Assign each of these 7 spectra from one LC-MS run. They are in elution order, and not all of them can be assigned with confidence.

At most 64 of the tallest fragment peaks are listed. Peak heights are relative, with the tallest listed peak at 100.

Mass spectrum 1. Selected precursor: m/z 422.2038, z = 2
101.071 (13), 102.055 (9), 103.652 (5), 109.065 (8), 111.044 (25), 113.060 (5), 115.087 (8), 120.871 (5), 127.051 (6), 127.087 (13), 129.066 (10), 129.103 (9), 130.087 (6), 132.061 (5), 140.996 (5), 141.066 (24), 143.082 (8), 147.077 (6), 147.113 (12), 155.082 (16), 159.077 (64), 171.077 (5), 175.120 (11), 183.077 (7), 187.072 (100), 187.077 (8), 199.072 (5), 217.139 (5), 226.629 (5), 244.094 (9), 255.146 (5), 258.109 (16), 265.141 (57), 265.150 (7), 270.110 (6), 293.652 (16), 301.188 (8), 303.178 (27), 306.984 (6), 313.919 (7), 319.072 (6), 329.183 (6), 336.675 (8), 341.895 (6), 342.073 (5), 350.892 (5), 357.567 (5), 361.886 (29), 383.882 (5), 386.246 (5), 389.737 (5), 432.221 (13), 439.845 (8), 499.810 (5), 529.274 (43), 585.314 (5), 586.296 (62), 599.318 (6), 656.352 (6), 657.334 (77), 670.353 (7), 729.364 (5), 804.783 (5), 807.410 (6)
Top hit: GEAGPQ(deam)GAR
Est. probability: 99%
Intensity explained: 60%; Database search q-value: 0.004; Precursor neutral mass: 842.393 Da
Matched peaks:
101.071 13 int AG-CO
102.055 9 immonium E
103.652 5 n/a
109.065 8 n/a
111.044 25 n/a
113.060 5 n/a
115.087 8 n/a
120.871 5 n/a
127.051 6 n/a
127.087 13 int GP-CO
129.066 10 int AG
129.103 9 n/a
130.087 6 n/a
132.061 5 n/a
140.996 5 n/a
141.066 24 n/a
143.082 8 n/a
147.077 6 n/a
147.113 12 n/a
155.082 16 int GP
159.077 64 a2
171.077 5 n/a
175.120 11 y1
183.077 7 n/a
187.072 100 b2
187.077 8 n/a
199.072 5 n/a
217.139 5 n/a
226.629 5 n/a
244.094 9 n/a
255.146 5 n/a
258.109 16 b3
265.141 57 y5²⁺
265.150 7 n/a
270.110 6 n/a
293.652 16 y6²⁺
301.188 8 n/a
303.178 27 y3
306.984 6 n/a
313.919 7 n/a
319.072 6 n/a
329.183 6 n/a
336.675 8 n/a
341.895 6 n/a
342.073 5 n/a
350.892 5 n/a
357.567 5 n/a
361.886 29 n/a
383.882 5 n/a
386.246 5 n/a
389.737 5 n/a
432.221 13 y4
439.845 8 n/a
499.810 5 n/a
529.274 43 y5
585.314 5 n/a
586.296 62 y6
599.318 6 n/a
656.352 6 n/a
657.334 77 y7
670.353 7 n/a
729.364 5 n/a
804.783 5 n/a
807.410 6 n/a

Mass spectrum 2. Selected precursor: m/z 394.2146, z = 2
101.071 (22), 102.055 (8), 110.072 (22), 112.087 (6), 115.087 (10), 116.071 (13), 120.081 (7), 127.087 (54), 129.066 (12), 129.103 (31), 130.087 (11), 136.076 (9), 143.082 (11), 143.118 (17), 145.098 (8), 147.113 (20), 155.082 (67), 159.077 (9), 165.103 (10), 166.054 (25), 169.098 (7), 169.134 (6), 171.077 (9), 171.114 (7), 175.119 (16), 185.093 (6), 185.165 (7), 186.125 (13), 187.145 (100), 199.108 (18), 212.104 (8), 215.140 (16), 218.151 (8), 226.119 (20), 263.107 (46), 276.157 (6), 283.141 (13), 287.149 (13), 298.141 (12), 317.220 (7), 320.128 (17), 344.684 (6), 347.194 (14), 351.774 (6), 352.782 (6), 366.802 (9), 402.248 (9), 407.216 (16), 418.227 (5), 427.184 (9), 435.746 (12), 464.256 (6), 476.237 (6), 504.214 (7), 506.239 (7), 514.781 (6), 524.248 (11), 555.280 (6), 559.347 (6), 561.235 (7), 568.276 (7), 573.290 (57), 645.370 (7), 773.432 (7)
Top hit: TLPEAEK
Est. probability: 99%
Intensity explained: 32%; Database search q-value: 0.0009; Precursor neutral mass: 786.415 Da
Matched peaks:
101.071 22 n/a
102.055 8 immonium E
110.072 22 n/a
112.087 6 n/a
115.087 10 n/a
116.071 13 n/a
120.081 7 n/a
127.087 54 n/a
129.066 12 n/a
129.103 31 y1-H2O
130.087 11 y1-NH3
136.076 9 n/a
143.082 11 n/a
143.118 17 n/a
145.098 8 n/a
147.113 20 y1
155.082 67 n/a
159.077 9 n/a
165.103 10 n/a
166.054 25 n/a
169.098 7 n/a
169.134 6 n/a
171.077 9 n/a
171.114 7 n/a
175.119 16 n/a
185.093 6 n/a
185.165 7 n/a
186.125 13 n/a
187.145 100 a2
199.108 18 n/a
212.104 8 n/a
215.140 16 b2
218.151 8 n/a
226.119 20 n/a
263.107 46 n/a
276.157 6 y2
283.141 13 n/a
287.149 13 y5²⁺
298.141 12 int PEA
317.220 7 n/a
320.128 17 n/a
344.684 6 n/a
347.194 14 y3
351.774 6 n/a
352.782 6 n/a
366.802 9 n/a
402.248 9 n/a
407.216 16 n/a
418.227 5 n/a
427.184 9 int PEAE
435.746 12 n/a
464.256 6 n/a
476.237 6 y4
504.214 7 n/a
506.239 7 n/a
514.781 6 n/a
524.248 11 n/a
555.280 6 y5-H2O
559.347 6 n/a
561.235 7 n/a
568.276 7 n/a
573.290 57 y5
645.370 7 n/a
773.432 7 n/a

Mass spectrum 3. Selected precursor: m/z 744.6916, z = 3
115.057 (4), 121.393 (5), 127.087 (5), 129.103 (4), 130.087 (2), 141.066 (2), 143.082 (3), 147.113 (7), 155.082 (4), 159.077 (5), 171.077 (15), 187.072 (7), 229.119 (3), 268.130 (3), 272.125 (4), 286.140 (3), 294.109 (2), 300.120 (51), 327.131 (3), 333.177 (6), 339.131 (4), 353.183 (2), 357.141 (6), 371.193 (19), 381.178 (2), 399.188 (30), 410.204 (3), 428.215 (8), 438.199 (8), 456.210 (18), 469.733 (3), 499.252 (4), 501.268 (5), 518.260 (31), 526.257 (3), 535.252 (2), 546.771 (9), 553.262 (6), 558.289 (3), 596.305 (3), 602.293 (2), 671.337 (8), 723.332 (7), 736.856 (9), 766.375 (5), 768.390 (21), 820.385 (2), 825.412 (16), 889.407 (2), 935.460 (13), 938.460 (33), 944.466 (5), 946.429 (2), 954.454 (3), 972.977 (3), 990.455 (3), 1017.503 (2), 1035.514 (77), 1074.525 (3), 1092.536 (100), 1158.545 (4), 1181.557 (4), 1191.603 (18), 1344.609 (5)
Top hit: GETGP(ox)AGRP(ox)GEVGPP(ox)GPP(ox)GPAGEK
Est. probability: 75%
Precursor neutral mass: 2231.053 Da
Matched peaks:
115.057 4 n/a
121.393 5 n/a
127.087 5 int GP-CO
129.103 4 y1-H2O
130.087 2 y1-NH3
141.066 2 n/a
143.082 3 int GP(ox)-CO
147.113 7 y1
155.082 4 int GP
159.077 5 a2
171.077 15 int GP(ox)
187.072 7 b2
229.119 3 int EV
268.130 3 int GPP(ox)
272.125 4 int TGP(ox)
286.140 3 int GEV
294.109 2 n/a
300.120 51 int P(ox)GE
327.131 3 b4-H2O
333.177 6 y3
339.131 4 n/a
353.183 2 n/a
357.141 6 n/a
371.193 19 n/a
381.178 2 int P(ox)GPP(ox)
399.188 30 int P(ox)GEV
410.204 3 n/a
428.215 8 n/a
438.199 8 int P(ox)GPP(ox)G
456.210 18 int P(ox)GEVG
469.733 3 y10²⁺
499.252 4 n/a
501.268 5 y5
518.260 31 y11²⁺
526.257 3 n/a
535.252 2 int PP(ox)GPP(ox)G
546.771 9 y12²⁺
553.262 6 int P(ox)GEVGP
558.289 3 y6
596.305 3 y13²⁺
602.293 2 n/a
671.337 8 y7
723.332 7 n/a
736.856 9 y16-H2O²⁺
766.375 5 n/a
768.390 21 y8
820.385 2 n/a
825.412 16 y9
889.407 2 n/a
935.460 13 y20-H2O²⁺
938.460 33 y10
944.466 5 y20²⁺
946.429 2 n/a
954.454 3 n/a
972.977 3 y21²⁺
990.455 3 n/a
1017.503 2 y11-H2O
1035.514 77 y11
1074.525 3 y12-H2O
1092.536 100 y12
1158.545 4 n/a
1181.557 4 n/a
1191.603 18 y13
1344.609 5 n/a

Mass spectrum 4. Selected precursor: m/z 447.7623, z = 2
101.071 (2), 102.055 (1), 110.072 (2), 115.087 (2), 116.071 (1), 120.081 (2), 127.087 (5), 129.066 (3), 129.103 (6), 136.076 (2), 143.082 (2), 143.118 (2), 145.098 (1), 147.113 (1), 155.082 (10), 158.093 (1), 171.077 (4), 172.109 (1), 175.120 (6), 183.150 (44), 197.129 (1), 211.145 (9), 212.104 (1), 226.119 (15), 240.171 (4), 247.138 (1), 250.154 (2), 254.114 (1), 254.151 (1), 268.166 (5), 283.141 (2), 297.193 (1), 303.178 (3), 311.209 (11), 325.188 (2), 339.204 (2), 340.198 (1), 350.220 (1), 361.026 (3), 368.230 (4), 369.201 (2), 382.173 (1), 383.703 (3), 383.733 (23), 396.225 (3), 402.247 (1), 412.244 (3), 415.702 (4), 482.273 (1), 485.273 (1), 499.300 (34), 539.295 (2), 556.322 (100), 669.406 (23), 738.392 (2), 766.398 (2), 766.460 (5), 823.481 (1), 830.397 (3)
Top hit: AGPIGPVGAR
Est. probability: 99%
Intensity explained: 84%; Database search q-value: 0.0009; Precursor neutral mass: 893.510 Da
Matched peaks:
101.071 2 a2
102.055 1 n/a
110.072 2 n/a
115.087 2 n/a
116.071 1 n/a
120.081 2 n/a
127.087 5 int GP-CO
129.066 3 b2
129.103 6 n/a
136.076 2 n/a
143.082 2 n/a
143.118 2 n/a
145.098 1 n/a
147.113 1 n/a
155.082 10 int GP
158.093 1 y1-NH3
171.077 4 n/a
172.109 1 n/a
175.120 6 y1
183.150 44 int PI-CO
197.129 1 int PV
211.145 9 int PI
212.104 1 n/a
226.119 15 b3
240.171 4 n/a
247.138 1 n/a
250.154 2 y5²⁺
254.114 1 n/a
254.151 1 int GPV
268.166 5 int GPI
283.141 2 n/a
297.193 1 n/a
303.178 3 y3
311.209 11 a4
325.188 2 int GPIG
339.204 2 b4
340.198 1 n/a
350.220 1 n/a
361.026 3 n/a
368.230 4 a5
369.201 2 n/a
382.173 1 n/a
383.703 3 n/a
383.733 23 y8²⁺
396.225 3 b5
402.247 1 y4
412.244 3 y9²⁺
415.702 4 n/a
482.273 1 y5-NH3
485.273 1 n/a
499.300 34 y5
539.295 2 y6-NH3
556.322 100 y6
669.406 23 y7
738.392 2 n/a
766.398 2 n/a
766.460 5 y8
823.481 1 y9
830.397 3 n/a

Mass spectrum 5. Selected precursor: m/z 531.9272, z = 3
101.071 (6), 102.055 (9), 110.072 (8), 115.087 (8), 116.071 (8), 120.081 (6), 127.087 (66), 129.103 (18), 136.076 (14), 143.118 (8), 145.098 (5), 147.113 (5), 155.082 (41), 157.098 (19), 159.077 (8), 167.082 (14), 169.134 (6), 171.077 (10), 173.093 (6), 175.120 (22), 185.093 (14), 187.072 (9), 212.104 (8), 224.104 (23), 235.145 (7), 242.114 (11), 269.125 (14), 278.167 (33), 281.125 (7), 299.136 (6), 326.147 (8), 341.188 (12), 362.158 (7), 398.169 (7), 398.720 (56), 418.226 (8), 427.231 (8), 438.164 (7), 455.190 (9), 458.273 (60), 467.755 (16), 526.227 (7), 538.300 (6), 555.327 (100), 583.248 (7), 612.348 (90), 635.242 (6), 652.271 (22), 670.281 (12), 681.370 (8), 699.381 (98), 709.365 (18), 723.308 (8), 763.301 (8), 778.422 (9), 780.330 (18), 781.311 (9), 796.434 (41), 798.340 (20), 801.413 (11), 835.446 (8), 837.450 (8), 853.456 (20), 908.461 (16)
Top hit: GPNGEAGSAGPSGPP(ox)GLR
Est. probability: 70%
Precursor neutral mass: 1592.760 Da
Matched peaks:
101.071 6 n/a
102.055 9 immonium E
110.072 8 n/a
115.087 8 n/a
116.071 8 n/a
120.081 6 n/a
127.087 66 a2
129.103 18 n/a
136.076 14 n/a
143.118 8 n/a
145.098 5 n/a
147.113 5 n/a
155.082 41 b2
157.098 19 int PS-CO
159.077 8 int SA
167.082 14 int PS-H2O
169.134 6 n/a
171.077 10 int P(ox)G
173.093 6 n/a
175.120 22 y1
185.093 14 int PS
187.072 9 int GE
212.104 8 int PN
224.104 23 int GPS-H2O
235.145 7 n/a
242.114 11 int GPS
269.125 14 b3
278.167 33 y5²⁺
281.125 7 n/a
299.136 6 int GPSG
326.147 8 b4
341.188 12 y7-H2O²⁺
362.158 7 n/a
398.169 7 int PNGE
398.720 56 y8²⁺
418.226 8 y9-H2O²⁺
427.231 8 y9²⁺
438.164 7 b5-NH3
455.190 9 b5
458.273 60 y4
467.755 16 n/a
526.227 7 b6
538.300 6 y5-NH3
555.327 100 y5
583.248 7 b7
612.348 90 y6
635.242 6 n/a
652.271 22 b8-H2O
670.281 12 b8
681.370 8 y7-H2O
699.381 98 y7
709.365 18 n/a
723.308 8 b9-H2O
763.301 8 n/a
778.422 9 y8-H2O
780.330 18 b10-H2O
781.311 9 b10-NH3
796.434 41 y8
798.340 20 b10
801.413 11 n/a
835.446 8 y9-H2O
837.450 8 n/a
853.456 20 y9
908.461 16 n/a

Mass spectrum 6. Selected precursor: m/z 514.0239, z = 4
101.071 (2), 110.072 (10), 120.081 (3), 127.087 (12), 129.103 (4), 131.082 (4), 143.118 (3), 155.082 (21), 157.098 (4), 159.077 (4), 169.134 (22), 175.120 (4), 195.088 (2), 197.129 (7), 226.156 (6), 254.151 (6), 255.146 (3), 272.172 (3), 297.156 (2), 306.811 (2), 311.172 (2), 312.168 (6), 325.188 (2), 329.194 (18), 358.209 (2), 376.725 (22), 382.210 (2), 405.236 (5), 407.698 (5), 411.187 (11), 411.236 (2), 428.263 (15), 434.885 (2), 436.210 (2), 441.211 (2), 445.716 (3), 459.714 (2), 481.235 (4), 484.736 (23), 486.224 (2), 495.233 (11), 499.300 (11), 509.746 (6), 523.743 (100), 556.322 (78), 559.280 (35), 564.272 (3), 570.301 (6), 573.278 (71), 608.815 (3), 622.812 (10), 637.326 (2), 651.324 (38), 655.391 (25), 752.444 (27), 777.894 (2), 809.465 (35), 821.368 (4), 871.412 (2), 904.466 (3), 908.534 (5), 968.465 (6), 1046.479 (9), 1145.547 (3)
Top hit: HGNRGEP(ox)GPAGVVGPVGAVGPR
Est. probability: 65%
Precursor neutral mass: 2052.066 Da
Matched peaks:
101.071 2 n/a
110.072 10 immonium H
120.081 3 n/a
127.087 12 int GP-CO
129.103 4 int GV-CO
131.082 4 n/a
143.118 3 n/a
155.082 21 int GP
157.098 4 int GV
159.077 4 n/a
169.134 22 int PV-CO
175.120 4 y1
195.088 2 b2
197.129 7 int PV
226.156 6 n/a
254.151 6 int VGP
255.146 3 y2-NH3
272.172 3 y2
297.156 2 n/a
306.811 2 b9³⁺
311.172 2 int GPVG
312.168 6 y3-NH3
325.188 2 int PAGV
329.194 18 y3
358.209 2 n/a
376.725 22 y8²⁺
382.210 2 n/a
405.236 5 y9²⁺
407.698 5 n/a
411.187 11 b8²⁺
411.236 2 y4-NH3
428.263 15 y4
434.885 2 n/a
436.210 2 n/a
441.211 2 n/a
445.716 3 n/a
459.714 2 b9²⁺
481.235 4 n/a
484.736 23 n/a
486.224 2 b10-H2O²⁺
495.233 11 b10²⁺
499.300 11 y5
509.746 6 n/a
523.743 100 b11²⁺
556.322 78 y6
559.280 35 n/a
564.272 3 b12-H2O²⁺
570.301 6 n/a
573.278 71 b12²⁺
608.815 3 n/a
622.812 10 b13²⁺
637.326 2 n/a
651.324 38 b14²⁺
655.391 25 y7
752.444 27 y8
777.894 2 b17²⁺
809.465 35 y9
821.368 4 b8
871.412 2 n/a
904.466 3 n/a
908.534 5 y10
968.465 6 n/a
1046.479 9 b11
1145.547 3 b12

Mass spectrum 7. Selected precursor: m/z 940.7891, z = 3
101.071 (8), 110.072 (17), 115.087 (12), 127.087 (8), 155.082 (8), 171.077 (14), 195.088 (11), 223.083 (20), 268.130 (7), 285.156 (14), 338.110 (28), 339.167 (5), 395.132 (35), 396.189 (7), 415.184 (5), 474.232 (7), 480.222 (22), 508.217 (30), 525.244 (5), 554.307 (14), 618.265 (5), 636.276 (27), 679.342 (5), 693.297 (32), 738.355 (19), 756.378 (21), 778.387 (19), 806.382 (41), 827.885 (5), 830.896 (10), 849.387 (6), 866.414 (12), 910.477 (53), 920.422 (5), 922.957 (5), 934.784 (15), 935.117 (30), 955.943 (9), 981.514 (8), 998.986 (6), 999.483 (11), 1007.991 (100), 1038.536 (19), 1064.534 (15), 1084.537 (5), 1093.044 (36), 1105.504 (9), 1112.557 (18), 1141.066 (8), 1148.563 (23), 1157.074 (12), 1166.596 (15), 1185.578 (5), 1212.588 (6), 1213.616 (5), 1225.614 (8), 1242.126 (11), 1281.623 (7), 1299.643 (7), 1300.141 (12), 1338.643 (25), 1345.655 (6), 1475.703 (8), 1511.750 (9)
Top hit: GEQGPAGPP(ox)GFQGLP(ox)GPAGTAGEVGKP(ox)GER
Est. probability: 20%
Runners-up: GEQGPAGPP(ox)GFQGLPGP(ox)AGTAGEVGKP(ox)GER (prob. 15%)
Same sequence; the site is what is uncertain.
Precursor neutral mass: 2819.345 Da
Matched peaks, assuming the first:
101.071 8 immonium Q
110.072 17 n/a
115.087 12 n/a
127.087 8 n/a
155.082 8 n/a
171.077 14 n/a
195.088 11 n/a
223.083 20 n/a
268.130 7 n/a
285.156 14 n/a
338.110 28 n/a
339.167 5 n/a
395.132 35 n/a
396.189 7 n/a
415.184 5 n/a
474.232 7 y4
480.222 22 n/a
508.217 30 n/a
525.244 5 n/a
554.307 14 n/a
618.265 5 n/a
636.276 27 n/a
679.342 5 n/a
693.297 32 n/a
738.355 19 n/a
756.378 21 y16²⁺
778.387 19 n/a
806.382 41 n/a
827.885 5 n/a
830.896 10 n/a
849.387 6 n/a
866.414 12 n/a
910.477 53 n/a
920.422 5 n/a
922.957 5 n/a
934.784 15 parent-H2O³⁺
935.117 30 parent-NH3³⁺
955.943 9 n/a
981.514 8 n/a
998.986 6 y21-NH3²⁺
999.483 11 y21-NH3²⁺+i
1007.991 100 n/a
1038.536 19 n/a
1064.534 15 n/a
1084.537 5 n/a
1093.044 36 n/a
1105.504 9 n/a
1112.557 18 y23²⁺
1141.066 8 y24²⁺
1148.563 23 n/a
1157.074 12 n/a
1166.596 15 n/a
1185.578 5 n/a
1212.588 6 n/a
1213.616 5 n/a
1225.614 8 n/a
1242.126 11 n/a
1281.623 7 n/a
1299.643 7 n/a
1300.141 12 n/a
1338.643 25 n/a
1345.655 6 n/a
1475.703 8 n/a
1511.750 9 y16

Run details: Large felid subfossils from the Japanese Archipelago, long assumed to be tigers, were examined by ancient DNA, palaeoproteomics and radiocarbon dating to resolve their identity. Palaeoproteomics checked ancient bone peptides for lion- or tiger-diagnostic variants, using reference proteomes generated from bones of a modern museum lion and tiger; these runs are the modern reference specimens. Sample conditions: organism: Panthera tigris; material: bone; setting: modern museum specimen; extract: ammonium bicarbonate extraction, trypsin digestion. Digestion of the proteins employed trypsin. The peptide ions were fragmented by HCD; the mass spectrometer was Orbitrap Exploris 480.